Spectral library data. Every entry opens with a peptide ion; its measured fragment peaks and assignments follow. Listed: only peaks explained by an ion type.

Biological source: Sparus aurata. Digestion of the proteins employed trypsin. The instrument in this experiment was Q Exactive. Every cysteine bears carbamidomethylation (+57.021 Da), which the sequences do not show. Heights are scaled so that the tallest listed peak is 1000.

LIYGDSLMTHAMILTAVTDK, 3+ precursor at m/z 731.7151
<pre>
199.180	1000 (a2)
197.128	387 (internal-LT-18)
983.980	384 (y18^2)
227.174	283 (b2)
363.186	262 (y3)
716.366	215 (y13^2)
902.449	179 (y17^2)
1062.584	171 (y10)
1199.642	153 (y11)
747.420	143 (y7)
215.138	137 (internal-LT)
262.139	124 (y2)
201.122	119 (internal-SL)
634.338	119 (y6)
991.546	117 (y9)
1300.688	115 (y12)
173.128	92 (internal-SL-28)
816.425	89 (y15^2)
873.934	79 (y16^2)
462.255	78 (y4)
860.505	77 (y8)
</pre>
How sure: 0.99

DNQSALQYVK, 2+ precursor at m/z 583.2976
<pre>
86.097	1000 (Imm-L/I)
136.075	885 (Imm-Y)
147.112	826 (y1)
101.071	701 (Imm-Q)
84.045	698 (Imm-Q-17)
88.039	583 (a1)
808.452	546 (y7)
230.076	454 (b2)
129.102	384 (y1-18)
409.242	339 (y3)
650.383	333 (y5)
721.420	332 (y6)
130.086	331 (y1-17)
84.081	297 (Imm-K-17)
246.180	283 (y2)
537.301	237 (y4)
213.049	192 (b2-17)
459.753	181 (y8-18^2)
242.149	172 (internal-LQ)
212.066	164 (b2-18)
341.108	157 (b3-17)
358.134	132 (b3)
919.483	128 (y8-17)
520.273	120 (y4-17)
</pre>
How sure: 0.99

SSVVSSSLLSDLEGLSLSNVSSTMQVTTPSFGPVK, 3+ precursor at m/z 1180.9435
<pre>
731.403	1000 (y7)
933.498	610 (y9)
1566.772	374 (y15)
832.450	324 (y8)
400.252	292 (y4)
1160.626	277 (y11)
1032.567	272 (y10)
256.127	264 (b3-18)
274.138	200 (b3)
1291.655	157 (y12)
1479.742	134 (y14)
1392.711	110 (y13)
547.321	108 (y5)
1143.595	105 (y11-17)
729.370	103 (b8-18)
860.464	93 (b9)
343.232	80 (y3)
616.291	78 (b7-18)
460.238	76 (b5)
373.206	75 (b4)
1286.632	64 (b13-18)
634.353	62 (y6)
</pre>
How sure: 0.99

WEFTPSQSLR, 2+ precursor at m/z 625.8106
<pre>
687.374	1000 (y6)
935.488	818 (y8)
159.091	743 (Imm-W)
316.127	539 (b2)
120.080	379 (Imm-F)
788.421	350 (y7)
288.132	288 (a2)
175.118	221 (y1)
1064.530	209 (y9)
344.191	126 (y6^2)
102.055	123 (Imm-E)
101.071	93 (Imm-Q)
249.122	81 (internal-FT)
1046.521	76 (y9-18)
590.322	75 (y5)
463.194	71 (b3)
670.347	68 (y6-17)
375.233	68 (y3)
</pre>
How sure: 0.99

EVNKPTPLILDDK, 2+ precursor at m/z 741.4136
<pre>
129.102	1000 (y1-18)
1011.568	857 (y9)
147.112	412 (y1)
201.122	289 (a2)
262.139	254 (y2)
813.469	246 (y7)
130.086	170 (y1-17)
490.248	158 (y4)
229.117	149 (b2)
102.055	141 (a1)
732.909	118 (precursor-18^2 13C)
732.405	108 (precursor-18^2)
325.149	97 (b3-18)
</pre>
How sure: 0.99